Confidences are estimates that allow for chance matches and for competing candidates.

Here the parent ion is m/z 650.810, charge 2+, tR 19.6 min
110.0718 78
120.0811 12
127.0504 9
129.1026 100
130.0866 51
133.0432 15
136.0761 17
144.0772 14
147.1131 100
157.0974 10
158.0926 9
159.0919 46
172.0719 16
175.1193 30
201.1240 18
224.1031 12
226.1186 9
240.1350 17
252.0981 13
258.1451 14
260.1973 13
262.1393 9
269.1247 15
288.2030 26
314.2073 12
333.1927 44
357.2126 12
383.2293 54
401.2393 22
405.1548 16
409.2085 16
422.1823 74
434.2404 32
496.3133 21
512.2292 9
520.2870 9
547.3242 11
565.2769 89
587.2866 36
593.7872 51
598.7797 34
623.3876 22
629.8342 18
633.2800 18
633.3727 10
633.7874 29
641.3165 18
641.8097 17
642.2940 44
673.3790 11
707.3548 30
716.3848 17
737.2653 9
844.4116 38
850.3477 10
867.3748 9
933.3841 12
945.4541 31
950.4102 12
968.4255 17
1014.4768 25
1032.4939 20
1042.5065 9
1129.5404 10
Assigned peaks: {"129.1026": "y_1-18", "147.1131": "y_1", "565.2769": "y_9^2", "110.0718": "immonium H", "130.0866": "y_1-17", "593.7872": "y_10^2", "159.0919": "immonium W", "333.1927": "y_2", "642.2940": "parent-17^2", "844.4116": "y_6", "434.2404": "y_3", "945.4541": "y_7", "707.3548": "y_5", "1014.4768": "y_8-18", "1032.4939": "y_8", "968.4255": "b_9", "641.8097": "parent-18^2", "172.0719": "b_2", "133.0432": "immonium C(cam)", "269.1247": "b_3", "144.0772": "a_2", "252.0981": "b_3-17", "950.4102": "b_9-18", "547.3242": "y_4", "1129.5404": "y_9", "850.3477": "b_8-17", "867.3748": "b_8", "512.2292": "internal THC[Carbamidomethyl]I", "737.2653": "b_7-17"}
Putative IDs:
* NGPSTHC[Carbamidomethyl]ITWK - confident, 99%
Chemical formula: C56H85N17O17S; Bond coverage: 10 of 10; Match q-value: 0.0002; Source protein: Threonine-rich protein-like (LOC116308484, A0A6P8J414); Location: 129-139; Residues whose order the peaks leave open: none

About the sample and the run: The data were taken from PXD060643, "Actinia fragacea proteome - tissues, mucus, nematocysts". This sample is of Actinia fragacea origin. Digestion of the proteins employed trypsin. The instrument was Q Exactive HF, and the fragmentation method was HCD.